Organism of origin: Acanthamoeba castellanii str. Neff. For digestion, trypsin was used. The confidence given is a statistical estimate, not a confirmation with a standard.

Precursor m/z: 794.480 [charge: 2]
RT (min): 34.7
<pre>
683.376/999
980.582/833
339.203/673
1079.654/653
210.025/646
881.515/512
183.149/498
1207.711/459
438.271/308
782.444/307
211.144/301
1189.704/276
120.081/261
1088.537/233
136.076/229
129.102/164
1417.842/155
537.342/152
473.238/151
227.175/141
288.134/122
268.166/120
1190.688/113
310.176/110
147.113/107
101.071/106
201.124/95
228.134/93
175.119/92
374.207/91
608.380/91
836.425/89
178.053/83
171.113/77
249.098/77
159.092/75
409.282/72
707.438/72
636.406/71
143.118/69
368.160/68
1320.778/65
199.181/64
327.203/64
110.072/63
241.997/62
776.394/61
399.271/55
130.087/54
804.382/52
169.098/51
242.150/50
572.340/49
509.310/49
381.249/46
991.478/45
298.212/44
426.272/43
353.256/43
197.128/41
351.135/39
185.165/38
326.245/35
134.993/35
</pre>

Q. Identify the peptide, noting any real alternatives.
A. VAPIQVVVVPIYYK
Est. probability: 99%

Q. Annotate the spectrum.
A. immonium Q at 101.071, y1-H2O+ at 129.102, y1-NH3+ at 130.087, immonium Y at 136.076, a2+ at 143.118, y1+ at 147.113, int(AP) at 169.098, b2+ at 171.113, int(PI-CO) at 183.149, int(VP) at 197.128, int(PI) at 211.144, int(QV) at 228.134, int(IQ) at 242.150, b3+ at 268.166, int(VVV) at 298.212, y2+ at 310.176, int(QVV) at 327.203, int(PIQ) at 339.203, a4+ at 353.256, int(PIY) at 374.207, b4+ at 381.249, int(VVPI) at 409.282, int(QVVV) at 426.272, int(PIQV) at 438.271, y3+ at 473.238, b5+ at 509.310, int(PIQVV) at 537.342, b6+ at 608.380, int(PIQVVV) at 636.406, y5+ at 683.376, b7+ at 707.438, y6+ at 782.444, y7+ at 881.515, y8+ at 980.582, y9+ at 1079.654, y10-NH3+ at 1190.688, y10+ at 1207.711, y11+ at 1320.778, y12+ at 1417.842

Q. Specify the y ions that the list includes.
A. y1, y2, y3, y5, y6, y7, y8, y9, y10, y11 and y12.